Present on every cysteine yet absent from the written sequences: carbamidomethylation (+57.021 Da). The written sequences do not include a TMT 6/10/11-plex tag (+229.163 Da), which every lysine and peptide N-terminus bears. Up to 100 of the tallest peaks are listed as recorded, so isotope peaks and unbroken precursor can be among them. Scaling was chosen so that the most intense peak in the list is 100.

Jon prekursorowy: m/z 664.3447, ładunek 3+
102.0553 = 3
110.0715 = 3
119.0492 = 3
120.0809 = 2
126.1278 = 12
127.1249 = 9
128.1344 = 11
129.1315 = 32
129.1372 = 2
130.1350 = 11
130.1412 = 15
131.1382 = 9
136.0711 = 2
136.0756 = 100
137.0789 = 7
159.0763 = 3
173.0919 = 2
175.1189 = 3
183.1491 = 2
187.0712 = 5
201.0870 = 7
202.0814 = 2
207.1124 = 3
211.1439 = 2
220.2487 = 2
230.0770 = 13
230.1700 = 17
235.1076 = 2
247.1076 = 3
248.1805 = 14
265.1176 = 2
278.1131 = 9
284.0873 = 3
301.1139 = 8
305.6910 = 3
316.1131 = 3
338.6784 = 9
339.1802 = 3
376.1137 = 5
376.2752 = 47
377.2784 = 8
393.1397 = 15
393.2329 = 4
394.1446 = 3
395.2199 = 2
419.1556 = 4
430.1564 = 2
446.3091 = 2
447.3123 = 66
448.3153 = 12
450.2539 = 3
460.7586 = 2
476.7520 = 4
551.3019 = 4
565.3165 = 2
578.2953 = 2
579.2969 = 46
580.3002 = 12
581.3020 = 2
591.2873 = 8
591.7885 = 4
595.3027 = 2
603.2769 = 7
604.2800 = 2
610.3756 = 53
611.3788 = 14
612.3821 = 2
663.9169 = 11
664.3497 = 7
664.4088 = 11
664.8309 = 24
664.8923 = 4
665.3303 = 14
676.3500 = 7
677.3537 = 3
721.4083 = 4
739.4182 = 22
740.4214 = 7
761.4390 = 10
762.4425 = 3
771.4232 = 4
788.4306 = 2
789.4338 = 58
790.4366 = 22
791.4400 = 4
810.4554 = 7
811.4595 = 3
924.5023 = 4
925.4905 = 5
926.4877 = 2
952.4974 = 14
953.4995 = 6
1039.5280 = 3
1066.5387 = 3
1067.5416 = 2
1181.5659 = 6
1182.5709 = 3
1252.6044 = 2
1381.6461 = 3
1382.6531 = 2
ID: YGEPLYNDAEYAK
Estimated confidence: near certain, 99%
Next best: n/a
Error: +1.7 ppm; Share of listed intensity explained: 83%; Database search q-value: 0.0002; Species: Oceanidesulfovibrio marinus; Precursor neutral mass: 1990.012 Da; Stretches of unproven order: none
Ions assigned:
imm Y 136.0756
y2 447.3123
b5 789.4338
y3 610.3756
y1 376.2752
b3 579.2969
reporter 129.1315
y4 739.4182
b5 isotope 790.4366
tag ion 230.1700
reporter 130.1412
int YND 393.1397
y3 isotope 611.3788
b6 952.4974
int ND 230.0770
y2 isotope 448.3153
b3 isotope 580.3002
reporter 126.1278
reporter 128.1344
reporter 130.1350
a5 761.4390
int YN 278.1131
reporter 131.1382
reporter 127.1249
y1 isotope 377.2784
int NDA 301.1139
y5 810.4554
b4 676.3500
int PLYND 603.2769
imm Y isotope 137.0789
int AE 201.0870
y4 isotope 740.4214
b6 isotope 953.4995
b8 1181.5659
int GE 187.0712
y6 925.4905
b1 393.2329
b5 2nd isotope 791.4400
a3 551.3019
b5-H2O 771.4232
y4-H2O 721.4083
a6 924.5023
b8 isotope 1182.5709
b7 1066.5387
int GE-CO 159.0763
imm E 102.0553
a5 isotope 762.4425
b10 1381.6461
b2 450.2539
y7 1039.5280
y5 isotope 811.4595
int DAE 316.1131
int YND isotope 394.1446
y3 2+ 305.6910
int YA-CO 207.1124
b4 isotope 677.3537
int NDAE 430.1564
int PL 211.1439
b10 isotope 1382.6531
int PL-CO 183.1491
b7 isotope 1067.5416
y3 2nd isotope 612.3821
int ND-CO 202.0814
int YA 235.1076
b3 2nd isotope 581.3020
int AE-CO 173.0919
reporter 129.1372
int PLYND isotope 604.2800
b9 1252.6044
y6 isotope 926.4877

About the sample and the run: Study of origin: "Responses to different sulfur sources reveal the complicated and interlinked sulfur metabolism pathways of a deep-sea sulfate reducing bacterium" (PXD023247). Species of origin: Oceanidesulfovibrio marinus. Sample details: run type: fraction series; strain: CS1; material: cells. Protease: trypsin. Spectra were acquired by HCD fragmentation; the instrument was Q Exactive Plus.